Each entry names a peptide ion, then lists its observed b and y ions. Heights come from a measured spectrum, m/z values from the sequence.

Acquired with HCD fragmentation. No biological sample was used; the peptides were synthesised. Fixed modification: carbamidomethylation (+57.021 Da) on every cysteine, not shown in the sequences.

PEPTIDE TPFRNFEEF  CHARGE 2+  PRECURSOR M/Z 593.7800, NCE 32
166.086 <950> [y1]; 199.108 <150> [b2]; 295.129 <80> [y2]; 346.176 <70> [b3]; 382.198 <320> [b6++];
446.719 <340> [b7++]; 502.277 <60> [b4]; 511.241 <150> [b8++]; 543.256 <220> [y8++]; 616.320 <150> [b5];
763.389 <300> [b6]; 841.384 <140> [y6]; 892.431 <1000> [b7]; 988.452 <440> [y7]; 1021.474 <560> [b8];
1085.505 <180> [y8]

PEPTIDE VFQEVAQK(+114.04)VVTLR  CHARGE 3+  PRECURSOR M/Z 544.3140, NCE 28
175.119 <250> [y1]; 247.144 <450> [b2]; 288.203 <100> [y2]; 375.203 <180> [b3]; 389.251 <540> [y3];
415.266 <240> [y6++]; 479.296 <150> [y7++]; 488.319 <780> [y4]; 504.245 <170> [b4]; 514.814 <340> [y8++];
522.777 <90> [b8++]; 564.348 <220> [y9++]; 587.388 <540> [y5]; 603.314 <1000> [b5]; 621.846 <30> [b10++];
628.870 <300> [y10++]; 672.370 <30> [b11++]; 674.351 <120> [b6]; 692.899 <810> [y11++]; 766.433 <540> [y12++];
802.409 <80> [b7]; 829.525 <240> [y6]; 957.584 <90> [y7]; 1028.621 <170> [y8]; 1044.547 <50> [b8];
1127.690 <40> [y9]; 1256.732 <30> [y10]

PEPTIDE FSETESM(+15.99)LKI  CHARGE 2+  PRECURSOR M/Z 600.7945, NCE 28
132.102 <170> [y1]; 235.108 <550> [b2]; 260.197 <230> [y2]; 364.150 <60> [b3]; 373.281 <50> [y3];
419.223 <20> [y7++]; 465.198 <70> [b4]; 520.316 <70> [y4]; 527.260 <40> [y9++]; 535.247 <30> [b9++];
607.348 <380> [y5]; 736.391 <400> [y6]; 828.308 <20> [b7]; 837.439 <910> [y7]; 941.392 <80> [b8];
966.481 <1000> [y8]; 1053.513 <930> [y9]; 1069.487 <70> [b9]

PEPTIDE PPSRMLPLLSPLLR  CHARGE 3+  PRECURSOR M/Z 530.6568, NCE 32
175.119 <60> [y1]; 249.674 <110> [y4++]; 285.147 <20> [b5++]; 288.203 <20> [y2]; 293.190 <40> [y5++];
341.689 <210> [b6++]; 390.215 <220> [b7++]; 401.287 <40> [y3]; 446.757 <180> [b8++]; 454.800 <30> [y8++];
498.340 <320> [y4]; 503.299 <70> [b9++]; 546.815 <40> [b10++]; 569.286 <20> [b5]; 585.372 <380> [y5];
682.370 <150> [b6]; 698.456 <320> [y6]; 746.955 <1000> [y13++]; 811.540 <60> [y7]; 892.507 <140> [b8];
908.593 <90> [y8]; 1005.591 <30> [b9]; 1092.623 <10> [b10]

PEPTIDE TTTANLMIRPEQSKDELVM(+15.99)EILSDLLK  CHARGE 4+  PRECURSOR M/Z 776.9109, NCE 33
147.113 <742> [y1]; 187.144 <106> [y3++]; 203.103 <1000> [b2]; 260.197 <545> [y2]; 304.150 <45> [b3];
373.281 <439> [y3]; 375.187 <45> [b4]; 488.308 <182> [y4]; 489.230 <106> [b5]; 539.297 <121> [y9++];
575.340 <621> [y5]; 588.831 <61> [y10++]; 602.314 <106> [b6]; 626.336 <45> [y16+++]; 688.424 <909> [y6];
722.367 <76> [b13++]; 733.355 <45> [b7]; 791.430 <136> [y20+++]; 801.508 <439> [y7]; 806.407 <91> [b21+++];
835.110 <197> [y21+++]; 872.804 <167> [y22+++]; 908.449 <106> [b16++]; 910.819 <212> [y23+++]; 930.551 <636> [y8];
934.498 <242> [y24+++]; 939.000 <45> [y16++]; 968.180 <212> [y25+++]; 1002.540 <106> [b9]; 1052.048 <136> [y18++];
1077.586 <621> [y9]; 1176.654 <318> [y10]; 1186.641 <61> [y20++]; 1252.161 <76> [y21++]; 1265.648 <106> [b22++];
1289.739 <76> [y11]; 1533.808 <45> [y13]

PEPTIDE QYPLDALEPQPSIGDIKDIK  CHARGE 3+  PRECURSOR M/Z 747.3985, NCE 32
147.113 <170> [y1]; 260.197 <310> [y2]; 292.129 <200> [b2]; 375.224 <70> [y3]; 389.182 <40> [b3];
451.271 <20> [y8++]; 503.319 <80> [y4]; 543.314 <290> [y10++]; 616.403 <160> [y5]; 617.293 <20> [b5];
655.869 <270> [y12++]; 688.330 <80> [b6]; 720.391 <50> [y13++]; 731.430 <30> [y6]; 788.451 <210> [y7];
801.414 <70> [b7]; 812.451 <50> [y15++]; 869.965 <60> [y16++]; 901.535 <140> [y8]; 926.507 <130> [y17++];
930.457 <130> [b8]; 975.033 <180> [y18++]; 988.567 <110> [y9]; 1085.620 <1000> [y10]; 1155.568 <20> [b10];
1310.731 <410> [y12]; 1439.774 <40> [y13]

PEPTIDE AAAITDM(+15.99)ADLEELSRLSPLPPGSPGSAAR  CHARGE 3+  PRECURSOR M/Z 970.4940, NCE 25
143.081 <50> [b2]; 175.119 <25> [y1]; 214.119 <300> [b3]; 327.203 <150> [b4]; 428.250 <75> [b5];
448.733 <875> [y10++]; 543.277 <50> [b6]; 553.801 <150> [y12++]; 558.299 <50> [y6]; 731.910 <25> [y15++];
761.350 <50> [b8]; 775.426 <75> [y16++]; 799.406 <100> [y9]; 802.385 <50> [b15++]; 831.968 <75> [y17++];
858.927 <75> [b16++]; 876.377 <25> [b9]; 896.458 <675> [y10]; 902.443 <250> [b17++]; 950.970 <75> [b18++];
961.010 <200> [y19++]; 989.461 <75> [b10]; 1007.512 <150> [b19++]; 1009.543 <25> [y11]; 1017.553 <100> [y20++];
1056.038 <25> [b20++]; 1075.066 <200> [y21++]; 1106.595 <350> [y12]; 1110.585 <250> [y22++]; 1176.591 <25> [b23++];
1184.102 <150> [y23++]; 1193.627 <100> [y13]; 1241.616 <325> [y24++]; 1292.140 <1000> [y25++]; 1348.682 <100> [y26++];
1384.200 <25> [y27++]; 1803.879 <75> [b17]

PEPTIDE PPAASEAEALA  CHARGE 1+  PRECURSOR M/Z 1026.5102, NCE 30
195.113 <80> [b2]; 203.139 <20> [y2]; 266.150 <380> [b3]; 337.187 <690> [b4]; 424.219 <360> [b5];
553.262 <530> [b6]; 624.299 <500> [b7]; 753.341 <890> [b8]; 824.378 <1000> [b9]; 929.457 <110> [y10];
937.463 <540> [b10]

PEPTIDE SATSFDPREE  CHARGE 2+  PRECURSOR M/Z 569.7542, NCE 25
148.060 <200> [y1]; 159.076 <230> [b2]; 260.124 <170> [b3]; 277.103 <30> [y2]; 347.156 <20> [b4];
396.680 <30> [y6++]; 440.196 <30> [y7++]; 490.720 <340> [y8++]; 494.225 <40> [b5]; 530.257 <1000> [y4];
609.251 <50> [b6]; 645.284 <250> [y5]; 792.352 <300> [y6]; 862.405 <20> [b8]; 879.384 <310> [y7];
980.432 <170> [y8]

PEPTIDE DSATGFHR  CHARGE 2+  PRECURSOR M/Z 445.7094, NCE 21
175.119 <200> [y1]; 203.066 <200> [b2]; 274.103 <220> [b3]; 309.161 <300> [y5++]; 344.680 <650> [y6++];
375.151 <260> [b4]; 388.196 <480> [y7++]; 516.268 <1000> [y4]; 617.315 <990> [y5]; 688.353 <470> [y6]

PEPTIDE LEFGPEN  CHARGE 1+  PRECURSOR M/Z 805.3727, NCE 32
243.134 <300> [b2]; 262.103 <90> [y2]; 359.156 <1000> [y3]; 416.178 <270> [y4]; 563.246 <190> [y5]

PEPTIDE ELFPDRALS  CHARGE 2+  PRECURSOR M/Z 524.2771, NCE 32
106.050 <50> [y1]; 219.134 <10> [y2]; 243.134 <320> [b2]; 329.680 <370> [y6++]; 390.202 <10> [b3];
403.214 <100> [y7++]; 446.272 <70> [y4]; 561.299 <80> [y5]; 658.352 <1000> [y6]; 805.420 <260> [y7];
829.420 <10> [b7]

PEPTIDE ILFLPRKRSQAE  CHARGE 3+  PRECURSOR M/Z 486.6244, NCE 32
227.175 <30> [b2]; 486.273 <40> [y8++]; 542.815 <60> [y9++]; 616.349 <1000> [y10++]; 672.891 <610> [y11++]